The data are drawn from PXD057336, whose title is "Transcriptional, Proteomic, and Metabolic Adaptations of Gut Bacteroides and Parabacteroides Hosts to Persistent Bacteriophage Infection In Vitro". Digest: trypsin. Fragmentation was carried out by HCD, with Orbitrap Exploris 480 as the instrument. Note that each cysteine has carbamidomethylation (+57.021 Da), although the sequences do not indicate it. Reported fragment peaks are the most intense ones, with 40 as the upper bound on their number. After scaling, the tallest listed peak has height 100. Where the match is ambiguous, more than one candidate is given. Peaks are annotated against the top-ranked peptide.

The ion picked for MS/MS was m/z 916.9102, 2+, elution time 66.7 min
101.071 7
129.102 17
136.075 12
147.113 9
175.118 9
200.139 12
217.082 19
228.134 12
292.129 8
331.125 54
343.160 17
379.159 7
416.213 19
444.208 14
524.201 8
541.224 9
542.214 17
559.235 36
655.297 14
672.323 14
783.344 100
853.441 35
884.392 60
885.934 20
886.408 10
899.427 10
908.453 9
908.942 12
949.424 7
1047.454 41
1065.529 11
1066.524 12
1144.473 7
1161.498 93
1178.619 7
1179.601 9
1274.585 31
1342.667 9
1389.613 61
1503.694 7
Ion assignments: {"136.075": "immonium Y", "175.118": "y1+", "200.139": "int(NI-CO)", "217.082": "b2+", "228.134": "int(NI)", "331.125": "b3+", "343.160": "int(DNI)", "379.159": "int(NYT)", "416.213": "a4+", "444.208": "b4+", "541.224": "b5-H2O+", "542.214": "b5-NH3+", "559.235": "b5+", "655.297": "b6-NH3+", "672.323": "b6+", "783.344": "y6+", "884.392": "y7+", "949.424": "b8+", "1047.454": "y8+", "1144.473": "y9-NH3+", "1161.498": "y9+", "1274.585": "y10+", "1389.613": "y11+"}
Call: TDNIDINYTPCTSYR - secure
PTMs: only the fixed ones | Formula: C77H117N21O29S | Precursor error: +0.6 ppm | Matched intensity: 77% | Backbone bonds with an ion: 9 of 14 | Species: Bacteroides intestinalis | Order not shown by the fragments: T1-D2, P10-Y14